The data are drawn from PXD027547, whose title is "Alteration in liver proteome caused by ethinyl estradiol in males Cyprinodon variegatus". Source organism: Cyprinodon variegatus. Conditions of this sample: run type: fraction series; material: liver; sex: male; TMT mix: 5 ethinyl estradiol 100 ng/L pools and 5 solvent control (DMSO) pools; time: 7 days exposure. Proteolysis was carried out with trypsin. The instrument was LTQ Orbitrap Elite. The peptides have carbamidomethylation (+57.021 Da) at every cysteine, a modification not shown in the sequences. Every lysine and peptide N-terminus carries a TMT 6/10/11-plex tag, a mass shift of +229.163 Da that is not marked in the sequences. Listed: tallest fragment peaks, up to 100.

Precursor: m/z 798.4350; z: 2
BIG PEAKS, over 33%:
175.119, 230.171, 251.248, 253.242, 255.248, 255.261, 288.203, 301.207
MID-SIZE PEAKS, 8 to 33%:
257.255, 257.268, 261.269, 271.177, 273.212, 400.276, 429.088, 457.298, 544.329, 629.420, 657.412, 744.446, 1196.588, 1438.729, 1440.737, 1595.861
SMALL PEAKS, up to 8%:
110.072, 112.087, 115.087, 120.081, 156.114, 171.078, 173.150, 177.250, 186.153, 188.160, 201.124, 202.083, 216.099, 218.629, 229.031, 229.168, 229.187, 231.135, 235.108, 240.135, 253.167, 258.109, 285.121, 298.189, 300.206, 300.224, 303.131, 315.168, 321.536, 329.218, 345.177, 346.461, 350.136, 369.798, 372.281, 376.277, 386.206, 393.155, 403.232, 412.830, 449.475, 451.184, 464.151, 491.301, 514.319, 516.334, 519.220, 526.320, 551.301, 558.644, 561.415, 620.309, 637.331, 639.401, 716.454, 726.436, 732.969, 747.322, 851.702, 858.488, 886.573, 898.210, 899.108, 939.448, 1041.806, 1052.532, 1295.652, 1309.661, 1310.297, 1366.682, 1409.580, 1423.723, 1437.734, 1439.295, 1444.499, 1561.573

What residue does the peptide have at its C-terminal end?
Residue: arginine (R).

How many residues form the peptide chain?
Its length is 13 residues.

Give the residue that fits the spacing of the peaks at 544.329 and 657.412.
The gap comes to 113.083. The residue that fits is leucine or isoleucine (L/I), residue mass 113.084.

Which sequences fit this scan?
AVGSISNTSFDIR
ID confidence: 99%
Alternatives: n/a

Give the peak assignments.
{"imm. R-NH3": 112.087, "imm. F": 120.081, "y1": 175.119, "cleaved tag": 230.171, "y2-NH3": 271.177, "a1": 273.212, "internal SNT-H2O": 285.121, "y2": 288.203, "b1": 301.207, "internal SNT": 303.131, "internal ISN": 315.168, "internal GSIS": 345.177, "internal SFD": 350.136, "a2": 372.281, "y3-NH3": 386.206, "b2": 400.276, "y3": 403.232, "internal TSFD": 451.184, "b3": 457.298, "a4": 516.334, "b4-H2O": 526.320, "b4": 544.329, "y5-NH3": 620.309, "a5": 629.420, "y5": 637.331, "b5-H2O": 639.401, "b5": 657.412, "a6": 716.454, "b6-H2O": 726.436, "b6": 744.446, "b7": 858.488, "y8": 939.448, "y9": 1052.532, "y11": 1196.588, "y12": 1295.652, "p": 1595.861}

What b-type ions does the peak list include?
b1, b2, b3, b4, b5, b6 and b7.

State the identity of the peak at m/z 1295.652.
Identity of m/z 1295.652: y12 - the last 12 residues (VGSISNTSFDIR), charge 1+.

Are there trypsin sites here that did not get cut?
None present.

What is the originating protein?
Clustered mitochondria protein homolog (A0A3Q2E707), residues 801 to 813 (shared; other genes: 2).